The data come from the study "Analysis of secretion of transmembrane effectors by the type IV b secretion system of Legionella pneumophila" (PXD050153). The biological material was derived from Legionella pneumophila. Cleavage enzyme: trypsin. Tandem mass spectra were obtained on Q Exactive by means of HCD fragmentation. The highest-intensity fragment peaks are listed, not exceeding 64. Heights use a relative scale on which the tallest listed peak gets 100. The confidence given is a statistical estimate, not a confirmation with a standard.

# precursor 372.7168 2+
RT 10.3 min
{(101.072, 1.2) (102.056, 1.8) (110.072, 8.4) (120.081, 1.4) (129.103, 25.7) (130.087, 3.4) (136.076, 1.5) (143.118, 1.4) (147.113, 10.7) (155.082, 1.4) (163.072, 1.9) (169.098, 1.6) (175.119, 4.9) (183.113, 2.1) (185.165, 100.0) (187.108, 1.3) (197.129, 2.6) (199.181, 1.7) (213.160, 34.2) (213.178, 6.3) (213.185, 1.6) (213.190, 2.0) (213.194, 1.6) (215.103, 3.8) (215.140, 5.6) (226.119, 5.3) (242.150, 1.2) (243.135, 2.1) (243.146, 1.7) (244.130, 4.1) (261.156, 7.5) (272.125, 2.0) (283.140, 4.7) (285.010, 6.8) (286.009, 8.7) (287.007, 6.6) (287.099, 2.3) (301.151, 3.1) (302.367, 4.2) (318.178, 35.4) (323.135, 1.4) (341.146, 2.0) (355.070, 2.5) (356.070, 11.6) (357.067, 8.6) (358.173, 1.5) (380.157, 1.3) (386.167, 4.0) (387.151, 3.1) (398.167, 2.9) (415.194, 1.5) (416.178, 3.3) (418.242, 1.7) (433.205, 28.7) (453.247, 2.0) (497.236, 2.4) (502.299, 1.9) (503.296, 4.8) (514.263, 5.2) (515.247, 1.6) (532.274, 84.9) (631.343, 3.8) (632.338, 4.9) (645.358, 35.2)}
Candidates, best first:
1) VLVDGNK	very strong
Formula: C32H57N9O11; Calculated mass: 743.4178 Da; Explained intensity: 73%; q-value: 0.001; Precursor neutral mass: 743.419 Da
Fragment matches: y1-18 (129.10), y1-17 (130.09), y1 (147.11), a2 (185.17), int VD-28 (187.11), b2 (213.16), int VD (215.10), y2-18 (243.15), y2-17 (244.13), y2 (261.16), int VDG (272.13), int DGN (287.10), y3-17 (301.15), y3 (318.18), int VDGN (386.17), y4-18 (415.19), y4-17 (416.18), y4 (433.21), y5-18 (514.26), y5-17 (515.25), y5 (532.27), y6 (645.36)